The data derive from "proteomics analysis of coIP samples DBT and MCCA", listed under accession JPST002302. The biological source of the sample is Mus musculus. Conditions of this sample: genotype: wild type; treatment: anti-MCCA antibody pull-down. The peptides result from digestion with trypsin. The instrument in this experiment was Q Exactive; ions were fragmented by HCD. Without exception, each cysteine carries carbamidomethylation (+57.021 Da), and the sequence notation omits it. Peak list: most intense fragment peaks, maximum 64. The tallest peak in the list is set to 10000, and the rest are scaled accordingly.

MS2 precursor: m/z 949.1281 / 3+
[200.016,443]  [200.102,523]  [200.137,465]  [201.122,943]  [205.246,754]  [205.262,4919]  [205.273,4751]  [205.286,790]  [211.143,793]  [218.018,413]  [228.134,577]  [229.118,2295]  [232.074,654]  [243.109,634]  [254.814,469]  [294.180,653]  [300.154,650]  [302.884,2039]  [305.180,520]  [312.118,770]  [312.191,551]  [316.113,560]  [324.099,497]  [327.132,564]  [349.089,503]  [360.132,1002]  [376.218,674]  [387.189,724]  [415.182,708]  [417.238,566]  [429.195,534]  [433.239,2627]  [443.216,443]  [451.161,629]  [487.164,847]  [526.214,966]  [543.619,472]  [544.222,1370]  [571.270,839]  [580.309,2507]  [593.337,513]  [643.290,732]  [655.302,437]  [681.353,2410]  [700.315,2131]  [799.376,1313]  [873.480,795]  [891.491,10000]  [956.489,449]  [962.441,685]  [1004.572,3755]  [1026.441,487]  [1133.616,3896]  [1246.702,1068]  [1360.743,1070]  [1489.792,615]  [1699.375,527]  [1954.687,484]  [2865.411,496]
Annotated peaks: 305.180 = y(3) +GTK, 376.218 = y(4) +A, 433.239 = y(5) +G, 580.309 = y(6) +F, 681.353 = y(7) +T, 891.491 = y(9) +PL, 229.118 = b(2) +VE, 300.154 = b(3) +A, 429.195 = b(4) +E, 544.222 = b(5) +D, 873.480 = y(9)-H2O, 526.214 = b(5)-H2O, 201.122 = a(2), 294.180 = int(PLT-H2O), 312.191 = int(PLT), 316.113 = int(AED), 415.182 = int(EDLG), 487.164 = int(YYC)
Sequence: VEAEDLGVYYCFQGSHVPLTFGAGTK, probability 90%
Theoretical neutral mass: 2844.3429 Da; Mass error: +6.9 ppm; Explained intensity: 40%; Bonds covered: 10 of 25; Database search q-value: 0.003